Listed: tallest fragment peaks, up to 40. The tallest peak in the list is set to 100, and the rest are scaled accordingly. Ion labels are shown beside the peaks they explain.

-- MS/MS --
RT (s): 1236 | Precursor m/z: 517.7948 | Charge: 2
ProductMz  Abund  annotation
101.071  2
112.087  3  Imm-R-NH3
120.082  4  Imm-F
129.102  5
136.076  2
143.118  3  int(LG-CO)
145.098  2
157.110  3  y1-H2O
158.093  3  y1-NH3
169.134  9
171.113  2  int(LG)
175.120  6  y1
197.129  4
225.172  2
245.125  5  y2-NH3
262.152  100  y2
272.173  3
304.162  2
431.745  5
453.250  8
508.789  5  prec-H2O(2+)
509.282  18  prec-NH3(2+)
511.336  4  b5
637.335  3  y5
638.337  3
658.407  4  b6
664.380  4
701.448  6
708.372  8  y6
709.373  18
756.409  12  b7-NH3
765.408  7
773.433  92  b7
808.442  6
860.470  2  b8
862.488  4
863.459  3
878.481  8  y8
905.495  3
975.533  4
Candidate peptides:
#1 RLGAIFDSR (firm)
PTMs: none
Chemical formula: C45H75N15O13
Mass error: +7.9 ppm
Explained intensity: 74%
Bond coverage: 7 of 8
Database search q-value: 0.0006
Measured neutral mass: 1033.575 Da
Order not shown by the fragments: L2-G3

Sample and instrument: Sample: Desulfofundulus sp. TPOSR. Recorded for this sample: strain: TPOSR (DSM 110707); genome: GCF_011393055.1; material: cells; treatment: lactate (20 mM) as electron donor; time: mid-exponential phase. Cleaved with trypsin. Instrument used: Orbitrap Exploris 480. Fragmentation used: HCD.